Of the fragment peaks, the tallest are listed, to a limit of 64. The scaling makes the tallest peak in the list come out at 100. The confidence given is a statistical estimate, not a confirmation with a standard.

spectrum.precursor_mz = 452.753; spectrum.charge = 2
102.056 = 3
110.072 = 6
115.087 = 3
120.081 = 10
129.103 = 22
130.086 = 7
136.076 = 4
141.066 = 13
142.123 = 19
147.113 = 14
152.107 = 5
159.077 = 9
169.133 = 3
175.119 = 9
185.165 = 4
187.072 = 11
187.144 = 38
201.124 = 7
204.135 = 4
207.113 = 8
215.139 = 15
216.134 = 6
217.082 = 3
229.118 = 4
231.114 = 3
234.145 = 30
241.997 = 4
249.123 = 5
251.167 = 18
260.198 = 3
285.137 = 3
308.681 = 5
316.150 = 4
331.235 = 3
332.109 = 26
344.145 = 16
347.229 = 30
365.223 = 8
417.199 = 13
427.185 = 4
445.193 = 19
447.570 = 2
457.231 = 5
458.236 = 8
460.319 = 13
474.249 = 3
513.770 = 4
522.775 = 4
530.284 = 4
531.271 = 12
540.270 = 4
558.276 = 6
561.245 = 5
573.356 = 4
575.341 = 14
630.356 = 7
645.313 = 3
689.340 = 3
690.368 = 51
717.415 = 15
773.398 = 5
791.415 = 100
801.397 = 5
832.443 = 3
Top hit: ITDDILSK - 99%
Modifications: none
Molecular formula: C39H69N9O15
Intensity explained: 65%
Cleavages seen: 7 of 7
From protein: Cilia- and flagella-associated protein 36 (Tb10.70.1130, Q38B23)
Taxon: Trypanosoma brucei
Interpreted peaks:
102.056 = 3 ?
110.072 = 6 ?
115.087 = 3 ?
120.081 = 10 ?
129.103 = 22 y1-H2O
130.086 = 7 y1-NH3
136.076 = 4 ?
141.066 = 13 ?
142.123 = 19 ?
147.113 = 14 y1
152.107 = 5 ?
159.077 = 9 ?
169.133 = 3 ?
175.119 = 9 ?
185.165 = 4 ?
187.072 = 11 ?
187.144 = 38 a2
201.124 = 7 int LS
204.135 = 4 ?
207.113 = 8 ?
215.139 = 15 b2
216.134 = 6 y2-H2O
217.082 = 3 int TD
229.118 = 4 int DI
231.114 = 3 ?
234.145 = 30 y2
241.997 = 4 ?
249.123 = 5 ?
251.167 = 18 ?
260.198 = 3 ?
285.137 = 3 ?
308.681 = 5 ?
316.150 = 4 ?
331.235 = 3 ?
332.109 = 26 int TDD
344.145 = 16 int DDI
347.229 = 30 y3
365.223 = 8 ?
417.199 = 13 a4
427.185 = 4 b4-H2O
445.193 = 19 b4
447.570 = 2 ?
457.231 = 5 int DDIL
458.236 = 8 ?
460.319 = 13 y4
474.249 = 3 ?
513.770 = 4 ?
522.775 = 4 ?
530.284 = 4 a5
531.271 = 12 ?
540.270 = 4 b5-H2O
558.276 = 6 b5
561.245 = 5 ?
573.356 = 4 ?
575.341 = 14 y5
630.356 = 7 ?
645.313 = 3 ?
689.340 = 3 ?
690.368 = 51 y6
717.415 = 15 ?
773.398 = 5 y7-H2O
791.415 = 100 y7
801.397 = 5 ?
832.443 = 3 ?

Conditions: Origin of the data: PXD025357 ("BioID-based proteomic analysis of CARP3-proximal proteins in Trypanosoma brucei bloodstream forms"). The sample originates from Trypanosoma brucei. Protein digestion was performed with trypsin. Instrument: Q Exactive. Fragment m/z values are singly charged equivalents where a charge could be assigned, and as recorded otherwise.